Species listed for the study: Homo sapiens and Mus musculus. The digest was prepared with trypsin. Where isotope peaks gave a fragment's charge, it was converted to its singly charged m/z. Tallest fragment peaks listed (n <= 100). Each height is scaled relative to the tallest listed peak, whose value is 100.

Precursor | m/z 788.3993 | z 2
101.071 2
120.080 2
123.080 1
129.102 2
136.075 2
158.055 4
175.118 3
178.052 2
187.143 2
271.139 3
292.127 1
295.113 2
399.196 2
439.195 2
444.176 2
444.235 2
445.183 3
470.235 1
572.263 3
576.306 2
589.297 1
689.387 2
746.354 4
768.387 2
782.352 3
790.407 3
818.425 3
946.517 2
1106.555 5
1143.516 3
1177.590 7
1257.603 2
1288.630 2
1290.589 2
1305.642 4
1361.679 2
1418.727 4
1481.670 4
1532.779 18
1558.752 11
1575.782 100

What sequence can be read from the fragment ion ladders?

Neutral mass 1574.784 Da (precursor m/z 788.3993, 2+).

Here is the y series, read from the C-terminus and starting from water plus a proton (19.018):
y1 175.118: +156.100 = R
y 576.306: +401.188 = a gap, left open
y 689.387: +113.081 = L/I
y 818.425: +129.038 = E
y 946.517: +128.092 = K
y 1106.555: +160.038 = C(+57.02)
y 1177.590: +71.035 = A
y 1305.642: +128.052 = Q
y 1418.727: +113.085 = L/I
From: last y ion; to: whole peptide (MH+); difference: 157.06 = N with the terminal +43.01

b-ion series, N-terminus onward, starting at 1.007 (a proton):
b1 158.055: +157.048 = N with the terminal +43.01
b2 271.139: +113.084 = L/I
b3 399.196: +128.057 = Q
b4 470.235: +71.039 = A

What the steps support is (carb)-NLQAC(cam)KEL(401.188 Da)R; they leave the rest open. I and L are not distinguished.

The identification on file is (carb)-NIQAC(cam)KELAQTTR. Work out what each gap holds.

401.188 = AQTT (calculated 401.191)
Its calculated mass is 1574.783 Da, and the precursor gives 1574.784.

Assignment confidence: 85%
Annotation: 175.118 [y1+]; 576.306 [y5+]; 689.387 [y6+]; 818.425 [y7+]; 946.517 [y8+]; 1106.555 [y9+]; 1177.590 [y10+]; 589.297 [y10++]; 1305.642 [y11+]; 1418.727 [y12+]; 158.055 [b1+]; 271.139 [b2+]; 399.196 [b3+]; 470.235 [b4+]; 1288.630 [y11-NH3+]; 1575.782 [p+]; 101.071 [immonium Q]